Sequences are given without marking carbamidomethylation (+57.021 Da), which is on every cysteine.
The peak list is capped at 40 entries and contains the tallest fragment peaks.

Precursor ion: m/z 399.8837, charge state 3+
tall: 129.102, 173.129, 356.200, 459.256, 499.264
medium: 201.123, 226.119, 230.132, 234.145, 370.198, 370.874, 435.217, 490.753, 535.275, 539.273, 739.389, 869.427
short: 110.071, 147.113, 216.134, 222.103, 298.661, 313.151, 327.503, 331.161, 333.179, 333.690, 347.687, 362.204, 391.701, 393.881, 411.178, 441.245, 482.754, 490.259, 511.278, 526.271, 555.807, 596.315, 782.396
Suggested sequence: SLKSWHPQSK
ID confidence: 99%
Other contenders: nothing close
PTMs: none; Molecular formula: C54H84N16O15; Theoretical neutral mass: 1196.6302 Da; Error: -0.8 ppm; Precursor neutral mass: 1196.629 Da; Residues whose order the peaks leave open: none
Matched peaks:
y1+	147.113
y2+	234.145
y3+	362.204
y4+	459.256
y4++	230.132
y5+	596.315
y5++	298.661
y6+	782.396
y6++	391.701
y7+	869.427
y7++	435.217
y8++	499.264
y8+++	333.179
y9++	555.807
y9+++	370.874
b2+	201.123
b6+	739.389
b6++	370.198
b8++	482.754
b9++	526.271
y1-H2O+	129.102
y2-H2O+	216.134
y4-H2O+	441.245
y8-H2O++	490.259
y8-NH3++	490.753
a2+	173.129
precursor-H2O+++	393.881
internal PQ	226.119
internal PQS	313.151
internal SWH	411.178
internal KSWH	539.273
Imm-H	110.071

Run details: Experimental condition: run type: standard. Fragmented using HCD. Origin: chemical peptide synthesis.